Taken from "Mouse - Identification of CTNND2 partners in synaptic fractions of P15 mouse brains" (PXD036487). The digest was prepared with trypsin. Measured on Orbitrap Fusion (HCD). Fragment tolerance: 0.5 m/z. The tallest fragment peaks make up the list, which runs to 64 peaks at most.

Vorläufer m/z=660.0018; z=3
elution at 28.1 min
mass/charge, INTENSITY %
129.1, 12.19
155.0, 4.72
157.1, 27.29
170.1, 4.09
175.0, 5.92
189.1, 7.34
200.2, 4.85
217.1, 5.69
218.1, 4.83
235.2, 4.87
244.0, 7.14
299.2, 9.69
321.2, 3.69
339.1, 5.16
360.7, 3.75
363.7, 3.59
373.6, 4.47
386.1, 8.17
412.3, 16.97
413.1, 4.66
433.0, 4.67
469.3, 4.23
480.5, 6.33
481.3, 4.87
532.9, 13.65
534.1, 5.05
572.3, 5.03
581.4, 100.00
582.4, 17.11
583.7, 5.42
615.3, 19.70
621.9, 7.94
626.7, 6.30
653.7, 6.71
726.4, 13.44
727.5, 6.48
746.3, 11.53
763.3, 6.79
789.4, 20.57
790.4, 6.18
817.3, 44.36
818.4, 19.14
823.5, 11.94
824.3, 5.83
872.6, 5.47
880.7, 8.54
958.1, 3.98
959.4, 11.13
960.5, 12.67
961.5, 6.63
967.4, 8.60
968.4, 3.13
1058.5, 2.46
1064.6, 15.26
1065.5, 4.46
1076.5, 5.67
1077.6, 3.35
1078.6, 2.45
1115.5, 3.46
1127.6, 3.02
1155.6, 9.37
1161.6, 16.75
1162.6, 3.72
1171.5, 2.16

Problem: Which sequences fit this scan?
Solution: RSAATQMAPPSGPPATAPGGR
Probability: 99%
Close rivals: none close

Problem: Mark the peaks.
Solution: 581.4 (y13^2); 817.3 (b8); 157.1 (y1-18); 789.4 (a8); 615.3 (b6); 818.4 (b8 isotope); 412.3 (y9^2); 1161.6 (y13); 1064.6 (y12); 532.9 (y12^2); 726.4 (y8); 129.1 (a1); 823.5 (y9); 746.3 (b7 or y16^2); 1155.6 (b12); 967.4 (y11); 386.1 (y4 or b4); 727.5 (y8 isotope); 626.7 (b13^2); 175.0 (y1); 824.3 (y9 isotope); 1065.5 (y12 isotope); 469.3 (b5-18); 1162.6 (y13 isotope); 363.7 (y8^2); 968.4 (y11 isotope)

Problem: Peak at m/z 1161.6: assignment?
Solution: mz=1161.6; ion=y13; description=the last 13 residues (PPSGPPATAPGGR), charge 1+

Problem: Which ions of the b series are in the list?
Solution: b6, b8, b12 and b13.